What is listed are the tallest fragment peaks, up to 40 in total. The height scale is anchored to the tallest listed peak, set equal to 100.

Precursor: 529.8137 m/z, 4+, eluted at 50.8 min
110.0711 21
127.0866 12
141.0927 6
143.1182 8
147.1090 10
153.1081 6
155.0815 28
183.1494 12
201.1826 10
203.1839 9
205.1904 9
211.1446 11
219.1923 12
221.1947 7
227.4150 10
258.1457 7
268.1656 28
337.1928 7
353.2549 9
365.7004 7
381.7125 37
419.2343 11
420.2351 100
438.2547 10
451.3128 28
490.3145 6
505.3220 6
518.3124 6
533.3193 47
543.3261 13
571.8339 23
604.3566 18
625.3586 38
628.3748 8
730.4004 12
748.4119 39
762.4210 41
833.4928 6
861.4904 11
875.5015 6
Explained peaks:
451.3128  y1
625.3586  y2
762.4210  y3
381.7125  y3(2+)
875.5015  y4
438.2547  y4(2+)
543.3261  y6(2+)
571.8339  y7(2+)
628.3748  y8(2+)
420.2351  b1
533.3193  b2
604.3566  b3
748.4119  b5
861.4904  b6
730.4004  b5-H2O
505.3220  a2
833.4928  a6
127.0866  internal GP-CO
155.0815  internal GP
183.1494  internal PL-CO
211.1446  internal PL
268.1656  internal IGP
110.0711  immonium H
Possible sequences: {"[+304.2054]-DIASGLIGPLIHC[+71.0371]K[+304.2054]": 0.90}
PTMs: an iTRAQ 8-plex tag on the N-terminus, propionamide on C13 and an iTRAQ 8-plex tag on K14 | Formula: C81[13C]14H162N24[15N]2O25S | Precursor error: -3.7 ppm | Cleavages seen: 11 of 13 | Order taken from the database: S4-G5, P9-L10

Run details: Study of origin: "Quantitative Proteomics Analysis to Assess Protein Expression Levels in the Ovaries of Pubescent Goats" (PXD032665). Species of origin: Capra hircus. Ovarian proteins extracted, trypsin digested, iTRAQ labelled and pooled; Easy-nLC 1200 C18 nano-LC (60 min gradient) coupled to Orbitrap Exploris 480, nano-ESI positive, data-dependent acquisition with HCD. Recorded for this sample: strain: Anhui white goat; material: ovary; itraq mix: prepubertal and pubertal ovaries. Proteins were subjected to digestion with trypsin.